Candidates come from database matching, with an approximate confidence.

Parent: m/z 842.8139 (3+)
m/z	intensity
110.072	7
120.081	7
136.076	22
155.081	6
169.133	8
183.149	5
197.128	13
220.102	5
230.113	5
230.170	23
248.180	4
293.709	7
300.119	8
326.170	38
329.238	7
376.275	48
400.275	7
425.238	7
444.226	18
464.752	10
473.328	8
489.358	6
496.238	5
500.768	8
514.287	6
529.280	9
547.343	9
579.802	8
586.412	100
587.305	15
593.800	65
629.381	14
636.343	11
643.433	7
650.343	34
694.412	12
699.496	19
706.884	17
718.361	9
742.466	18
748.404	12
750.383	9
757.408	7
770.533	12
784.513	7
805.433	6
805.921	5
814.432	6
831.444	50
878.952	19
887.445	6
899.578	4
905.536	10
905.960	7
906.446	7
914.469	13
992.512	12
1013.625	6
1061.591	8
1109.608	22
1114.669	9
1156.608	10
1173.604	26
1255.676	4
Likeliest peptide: (+229.16)-YLEDHLGEILTNEALPLK(+229.16) (prob. 99%)
PTMs: a TMT 6/10/11-plex tag on the N-terminus and a TMT 6/10/11-plex tag on K18 | Precursor mass error: +2.1 ppm | Cleavages seen: 14 of 17 | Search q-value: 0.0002 | From protein: HD domain-containing protein (DQK91_13795, A0A6P1ZFC5) | Protein positions: 82-99 | Order not fixed by the main ion series: Y1-D4
Ions assigned: y3 (586.41) | b8(2+) (593.80) | y1 (376.28) | b9(2+) (650.34) | tag ion (230.17) | immonium Y (136.08) | y4 (699.50) | b13(2+) (878.95) | b5(2+) (444.23) | b10(2+) (706.88) | b14(2+) (914.47) | b11-H2O(2+) (748.40) | y5 (770.53) | b7(2+) (529.28) | b4 (750.38) | y8 (1114.67) | b6(2+) (500.77) | y3(2+) (293.71) | b11(2+) (757.41) | b14-NH3(2+) (905.96) | immonium H (110.07) | b5 (887.45) | b12(2+) (814.43) | y2 (489.36) | y7 (1013.63) | b12-NH3(2+) (805.92) | y6 (899.58)

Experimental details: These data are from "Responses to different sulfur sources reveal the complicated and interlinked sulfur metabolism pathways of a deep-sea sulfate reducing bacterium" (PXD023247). This sample is of Oceanidesulfovibrio marinus origin. Sample conditions: run type: fraction series; strain: CS1; material: cells. Proteins were subjected to digestion with trypsin. The instrument was Q Exactive Plus, and the fragmentation method was HCD.